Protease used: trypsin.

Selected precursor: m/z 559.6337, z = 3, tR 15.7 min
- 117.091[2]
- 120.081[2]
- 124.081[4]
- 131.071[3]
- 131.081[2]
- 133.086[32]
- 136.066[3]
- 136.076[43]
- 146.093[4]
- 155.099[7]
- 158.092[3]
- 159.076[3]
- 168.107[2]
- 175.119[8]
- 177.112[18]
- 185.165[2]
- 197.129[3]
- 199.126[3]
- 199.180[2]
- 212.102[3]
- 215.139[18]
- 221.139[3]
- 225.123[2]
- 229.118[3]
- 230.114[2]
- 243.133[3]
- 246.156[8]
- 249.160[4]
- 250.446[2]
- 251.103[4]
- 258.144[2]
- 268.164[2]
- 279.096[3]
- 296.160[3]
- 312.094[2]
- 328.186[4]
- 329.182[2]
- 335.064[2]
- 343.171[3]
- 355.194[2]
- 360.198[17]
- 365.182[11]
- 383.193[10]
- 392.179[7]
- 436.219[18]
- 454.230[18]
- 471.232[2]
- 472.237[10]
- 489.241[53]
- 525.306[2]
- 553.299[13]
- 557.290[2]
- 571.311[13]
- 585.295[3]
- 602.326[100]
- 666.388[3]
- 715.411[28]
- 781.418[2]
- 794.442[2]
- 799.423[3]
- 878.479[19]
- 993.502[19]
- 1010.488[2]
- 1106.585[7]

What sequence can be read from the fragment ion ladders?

With a charge of 3+, the precursor at m/z 559.6337 amounts to 1675.879 Da as a neutral molecule.

y-ion ladder, read starting at the C-terminus, from H2O plus a proton (19.018):
y1 175.119: +156.101 = R
y2 246.156: +71.037 = A
y3 360.198: +114.042 = N
y4 489.241: +129.043 = E
y5 602.326: +113.085 = L/I
y6 715.411: +113.085 = L/I
y7 878.479: +163.068 = Y
y8 993.502: +115.023 = D
y9 1106.585: +113.083 = L/I
The last y ion falls 570.30 short of MH+, which corresponds to a stretch of undetermined residues

b fragments, read from the N-terminus, starting with one proton (1.007):
b2 243.133: +242.126 = a gap (could be E + L/I, or K + N, in either order)
b? 472.237: +229.104 = a gap (could be Q + T, in either order)
b? 571.311: +99.074 = V
b? 799.423: +228.112 = a gap (could be D + L/I, or E + V, or M + P, in either order)

Reading, N- to C-terminus: [gap 242.126][gap 229.104]VLDYLLENAR (unresolved stretches are given as masses). Mass does not tell L from I, so L stands for either.

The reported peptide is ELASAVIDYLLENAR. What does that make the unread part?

242.126: EL, 242.127 by calculation
229.104: ASA, 229.106 by calculation
Peptide mass: 1675.878 Da (calculated).

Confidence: 99%
Marked peaks:
602.326: y5
489.241: y4
136.076: imm(Y)
715.411: y6
993.502: y8
878.479: y7
454.230: b5-H2O
215.139: a2
360.198: y3
553.299: b6-H2O
571.311: b6
383.193: b4-H2O
472.237: b5
175.119: y1
246.156: y2
1106.585: y9
392.179: IDY internal
328.186: VID internal
251.103: DY-CO internal
158.092: y1-NH3
343.171: y3-NH3
243.133: b2
799.423: b8
666.388: b7-H2O
212.102: ASA-H2O internal
159.076: AS internal
585.295: y5-NH3
296.160: b3-H2O
229.118: ID internal
279.096: DY internal
329.182: ASAV internal
258.144: SAV internal
230.114: ASA internal
471.232: y4-H2O
225.123: b2-H2O
781.418: b8-H2O
131.081: AS-CO internal